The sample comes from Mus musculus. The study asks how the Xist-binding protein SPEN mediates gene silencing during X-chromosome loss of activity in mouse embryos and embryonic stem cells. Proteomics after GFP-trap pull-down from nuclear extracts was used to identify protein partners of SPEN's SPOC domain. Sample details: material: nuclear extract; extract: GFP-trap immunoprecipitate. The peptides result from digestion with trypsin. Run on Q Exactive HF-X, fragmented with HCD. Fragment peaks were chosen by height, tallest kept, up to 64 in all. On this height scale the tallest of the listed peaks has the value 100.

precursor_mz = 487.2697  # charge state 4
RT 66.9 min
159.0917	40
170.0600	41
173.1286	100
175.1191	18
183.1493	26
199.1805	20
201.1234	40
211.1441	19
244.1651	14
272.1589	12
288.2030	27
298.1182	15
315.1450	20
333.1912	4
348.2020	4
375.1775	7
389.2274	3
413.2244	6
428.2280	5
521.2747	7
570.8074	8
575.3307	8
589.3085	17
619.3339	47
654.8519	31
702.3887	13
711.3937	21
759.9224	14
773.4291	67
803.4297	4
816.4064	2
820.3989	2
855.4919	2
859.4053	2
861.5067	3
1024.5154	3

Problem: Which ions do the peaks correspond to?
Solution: 175.1191: y(1) | 521.2747: y(8)^2+ | 570.8074: y(9)^2+ | 619.3339: y(10)^2+ | 413.2244: y(10)^3+ | 654.8519: y(11)^2+ | 711.3937: y(12)^2+ | 759.9224: y(13)^2+ | 315.1450: b(2) | 428.2280: b(3) | 1024.5154: y(8)-NH3 | 702.3887: y(12)-H2O^2+ | 298.1182: b(2)-NH3 | 159.0917: immonium W

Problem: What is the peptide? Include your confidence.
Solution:
1. WQLPLAPVFRPTPHMR (prob. 99%)

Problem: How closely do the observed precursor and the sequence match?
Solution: -0.6 ppm, based on a calculated m/z of 487.2700.

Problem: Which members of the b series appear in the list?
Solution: b2 and b3.

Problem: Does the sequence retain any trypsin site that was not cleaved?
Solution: It has none.